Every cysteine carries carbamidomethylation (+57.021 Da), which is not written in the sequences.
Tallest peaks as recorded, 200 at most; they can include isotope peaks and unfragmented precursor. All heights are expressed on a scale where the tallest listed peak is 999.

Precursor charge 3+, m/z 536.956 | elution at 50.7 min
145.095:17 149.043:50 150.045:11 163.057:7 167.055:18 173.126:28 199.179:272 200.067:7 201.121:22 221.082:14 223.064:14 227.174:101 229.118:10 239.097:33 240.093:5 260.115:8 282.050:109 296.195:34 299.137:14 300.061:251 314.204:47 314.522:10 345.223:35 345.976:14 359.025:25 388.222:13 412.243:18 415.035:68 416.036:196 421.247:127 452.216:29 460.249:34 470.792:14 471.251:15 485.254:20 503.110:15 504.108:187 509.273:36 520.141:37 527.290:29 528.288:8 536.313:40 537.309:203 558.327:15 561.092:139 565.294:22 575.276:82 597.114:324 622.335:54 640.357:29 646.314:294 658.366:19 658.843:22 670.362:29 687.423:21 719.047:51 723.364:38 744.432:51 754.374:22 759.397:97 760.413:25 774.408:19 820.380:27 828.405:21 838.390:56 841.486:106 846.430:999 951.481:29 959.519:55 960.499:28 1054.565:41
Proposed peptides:
- TAGTLTIIDTGIGM(+15.99)TK 0.90
Mods: oxidation on M14 | Formula: C68H121N17O25S | Theoretical neutral mass: 1607.8440 Da | Intensity explained: 7% | Bond coverage: 6 of 15 | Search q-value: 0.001 | Protein: Heat shock protein 83 (Hsp83, P02828) | Position in protein: 73-88 | Order not shown by the fragments: T1-I7, G13-K16
Fragment matches:
* 452.216 = y4
* 565.294 = y5 +I
* 622.335 = y6 +G
* 723.364 = y7 +T
* 838.390 = y8 +D
* 951.481 = y9 +I
* 658.366 = b7
* 820.380 = y8-H2O
* 527.290 = b6-H2O
* 640.357 = b7-H2O
* 145.095 = a2

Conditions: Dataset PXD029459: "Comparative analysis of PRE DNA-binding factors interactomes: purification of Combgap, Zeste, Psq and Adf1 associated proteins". Species: Drosophila melanogaster. Proteolysis was carried out with trypsin. The instrument used was Orbitrap Fusion Lumos.